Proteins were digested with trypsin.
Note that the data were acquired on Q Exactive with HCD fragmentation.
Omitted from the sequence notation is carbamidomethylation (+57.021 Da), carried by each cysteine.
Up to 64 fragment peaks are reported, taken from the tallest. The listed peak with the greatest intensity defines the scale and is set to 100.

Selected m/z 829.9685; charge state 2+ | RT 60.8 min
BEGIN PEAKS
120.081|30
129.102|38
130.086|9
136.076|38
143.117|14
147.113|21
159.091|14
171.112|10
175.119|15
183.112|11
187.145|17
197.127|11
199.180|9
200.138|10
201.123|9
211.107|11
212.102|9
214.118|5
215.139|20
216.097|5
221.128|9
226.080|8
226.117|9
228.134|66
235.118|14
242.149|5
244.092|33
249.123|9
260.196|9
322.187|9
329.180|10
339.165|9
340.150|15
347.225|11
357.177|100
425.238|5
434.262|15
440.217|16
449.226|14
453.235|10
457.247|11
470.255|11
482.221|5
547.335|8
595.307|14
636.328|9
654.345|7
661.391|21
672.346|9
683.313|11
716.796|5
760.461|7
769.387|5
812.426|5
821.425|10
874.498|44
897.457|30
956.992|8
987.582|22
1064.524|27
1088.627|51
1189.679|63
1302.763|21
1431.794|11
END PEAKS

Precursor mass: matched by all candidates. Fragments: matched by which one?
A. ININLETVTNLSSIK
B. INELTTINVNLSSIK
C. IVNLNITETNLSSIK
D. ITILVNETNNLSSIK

B fits best.

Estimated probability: 99%
Explained peaks: 357.177 = b3; 228.134 = b2; 1189.679 = y11; 1088.627 = y10; 874.498 = y8; 129.102 = y1-18; 244.092 = int(NE); 987.582 = y9; 147.113 = y1; 661.391 = y6; 1302.763 = y12; 215.139 = int(LT); 187.145 = int(LT-28); 434.262 = y4; 340.150 = b3-17; 470.255 = b4; 197.127 = int(LT-18); 1431.794 = y13; 347.225 = y3; 211.107 = b2-17; 183.112 = int(LS-18); 453.235 = b4-17; 200.138 = a2; 329.180 = a3; 672.346 = b6; 260.196 = y2; 339.165 = b3-18; 130.086 = y1-17; 201.123 = int(LS); 547.335 = y5; 226.080 = int(NE-18); 760.461 = y7; 654.345 = b6-18; 216.097 = int(NE-28); 214.118 = int(NV)